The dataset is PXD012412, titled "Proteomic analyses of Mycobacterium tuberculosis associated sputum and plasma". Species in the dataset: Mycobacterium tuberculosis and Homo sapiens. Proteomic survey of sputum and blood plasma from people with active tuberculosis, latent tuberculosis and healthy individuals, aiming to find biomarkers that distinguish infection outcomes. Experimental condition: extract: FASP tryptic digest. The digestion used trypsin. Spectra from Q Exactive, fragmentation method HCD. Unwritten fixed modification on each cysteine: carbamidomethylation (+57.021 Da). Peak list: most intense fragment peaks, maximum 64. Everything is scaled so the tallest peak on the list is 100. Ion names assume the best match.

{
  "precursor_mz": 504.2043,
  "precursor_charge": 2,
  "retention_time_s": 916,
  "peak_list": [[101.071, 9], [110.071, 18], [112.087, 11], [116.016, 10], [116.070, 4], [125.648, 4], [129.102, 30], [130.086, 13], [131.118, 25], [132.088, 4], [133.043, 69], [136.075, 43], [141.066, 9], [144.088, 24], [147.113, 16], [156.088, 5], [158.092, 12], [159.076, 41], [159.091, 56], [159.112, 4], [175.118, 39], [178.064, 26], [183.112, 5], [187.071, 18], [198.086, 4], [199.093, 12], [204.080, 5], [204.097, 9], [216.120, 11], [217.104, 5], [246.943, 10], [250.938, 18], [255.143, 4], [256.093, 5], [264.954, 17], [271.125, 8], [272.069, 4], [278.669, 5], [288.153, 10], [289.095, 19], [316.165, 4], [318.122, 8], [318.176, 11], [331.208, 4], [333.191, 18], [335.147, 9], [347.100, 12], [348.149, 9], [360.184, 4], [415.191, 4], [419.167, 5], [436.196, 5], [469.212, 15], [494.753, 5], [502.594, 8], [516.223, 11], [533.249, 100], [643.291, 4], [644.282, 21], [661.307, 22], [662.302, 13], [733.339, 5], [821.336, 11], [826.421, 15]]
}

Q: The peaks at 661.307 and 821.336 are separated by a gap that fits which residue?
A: Peak-to-peak difference 160.029; matches cysteine (C) with carbamidomethylation, residue mass 160.031.

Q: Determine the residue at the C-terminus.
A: Arginine, symbol R.

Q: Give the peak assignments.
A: y1 +R at 175.118 | y2 +C at 335.147 | y3 +T at 436.196 | y4 +P at 533.249 | y5 +Q at 661.307 | y6 +C at 821.336 | b2 +DA at 187.071 | b3 +C at 347.100 | y1-NH3 at 158.092 | y2-NH3 at 318.122 | y3-NH3 at 419.167 | y4-NH3 at 516.223 | y5-H2O at 643.291 | y5-NH3 at 644.282 | a2 at 159.076 | immonium Q at 101.071 | immonium R-NH3 at 112.087 | immonium C(cam) at 133.043

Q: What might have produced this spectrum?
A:
  DACQPTCR, probability 99%

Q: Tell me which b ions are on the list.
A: b2 and b3.

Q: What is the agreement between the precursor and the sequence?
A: The error is -2.0 ppm, given a calculated m/z of 504.2053.

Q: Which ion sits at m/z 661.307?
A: At m/z 661.307 the ion is y5, which denotes the last 5 residues (QPTCR), charge 1+.

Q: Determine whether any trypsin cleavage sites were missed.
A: Count: 0.